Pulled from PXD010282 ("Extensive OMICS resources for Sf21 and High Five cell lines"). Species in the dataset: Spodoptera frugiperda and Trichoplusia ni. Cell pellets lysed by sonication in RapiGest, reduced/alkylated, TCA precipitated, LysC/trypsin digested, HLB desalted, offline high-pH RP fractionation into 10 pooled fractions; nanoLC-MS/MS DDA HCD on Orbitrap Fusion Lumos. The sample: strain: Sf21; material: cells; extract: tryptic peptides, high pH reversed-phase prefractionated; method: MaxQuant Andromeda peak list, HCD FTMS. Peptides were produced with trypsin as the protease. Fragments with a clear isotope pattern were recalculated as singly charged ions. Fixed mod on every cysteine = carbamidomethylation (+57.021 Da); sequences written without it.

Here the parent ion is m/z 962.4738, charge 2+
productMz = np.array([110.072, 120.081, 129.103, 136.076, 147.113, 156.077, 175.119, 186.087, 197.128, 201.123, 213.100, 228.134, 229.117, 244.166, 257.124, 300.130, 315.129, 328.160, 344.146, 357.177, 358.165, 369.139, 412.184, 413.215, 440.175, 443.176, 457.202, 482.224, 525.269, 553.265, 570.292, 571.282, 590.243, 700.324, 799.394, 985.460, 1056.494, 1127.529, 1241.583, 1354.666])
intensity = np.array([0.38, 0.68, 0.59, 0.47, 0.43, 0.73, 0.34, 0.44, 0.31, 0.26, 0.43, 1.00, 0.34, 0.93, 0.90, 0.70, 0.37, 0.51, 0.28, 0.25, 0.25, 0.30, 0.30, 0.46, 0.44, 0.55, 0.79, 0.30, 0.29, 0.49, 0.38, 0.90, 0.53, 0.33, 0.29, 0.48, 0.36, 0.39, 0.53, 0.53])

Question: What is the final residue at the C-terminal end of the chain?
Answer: Histidine, i.e. H.

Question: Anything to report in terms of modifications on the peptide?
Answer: No reportable modification.

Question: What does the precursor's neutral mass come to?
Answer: That works out to 1922.933 Da: (m/z − 1.00728) × 2.

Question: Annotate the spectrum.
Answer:
110.07  immonium H
156.08  y1
186.09  AN internal
201.12  LS internal
213.10  y2
228.13  IN internal
229.12  EV internal
257.12  b3
300.13  y3
315.13  NAE internal
328.16  b4
357.18  AGEV internal
413.22  y4
440.18  b5-NH3
457.20  b5
553.27  b6-NH3
570.29  b6
571.28  y6
700.32  y7
799.39  y8
985.46  y10
1056.49  y11
1127.53  y12
1241.58  y13
1354.67  y14

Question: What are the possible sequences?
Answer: AANAEIINAAGEVESALSGH
Posterior probability: 99%
Alternative assignments: n/a

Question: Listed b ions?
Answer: b3, b4, b5 and b6.

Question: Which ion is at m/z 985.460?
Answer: Identity of m/z 985.460: y10 - the last 10 residues (GEVESALSGH), charge 1+.